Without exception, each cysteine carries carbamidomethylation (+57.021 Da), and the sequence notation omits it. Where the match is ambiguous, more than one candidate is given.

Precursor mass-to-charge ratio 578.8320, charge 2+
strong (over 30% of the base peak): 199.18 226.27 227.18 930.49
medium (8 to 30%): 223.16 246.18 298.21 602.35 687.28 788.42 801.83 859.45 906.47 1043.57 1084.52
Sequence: LLAAGQ[+0.9840]GEAVVK
Reliability: fairly high, 95%
Modified residues: deamidation on Q6
Molecular formula: C51H89N13O17
Error: -0.4 ppm
Bonds covered: 6 of 11
Observed mass: 1155.649 Da
Order taken from the database: G5-Q6, G7-V10, V11-K12
Peak labels:
* 199.18 = a2
* 930.49 = y10
* 227.18 = b2
* 788.42 = y8
* 859.45 = y9
* 246.18 = y2
* 298.21 = b3
* 1043.57 = y11
* 602.35 = y6

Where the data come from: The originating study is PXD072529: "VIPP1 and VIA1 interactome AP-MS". The study covers Synechocystis sp. PCC 6803 and Chlamydomonas reinhardtii. Sample details: extract: co-immunoprecipitation eluate, in-gel trypsin digest. The protease used was trypsin. Acquired with HCD fragmentation.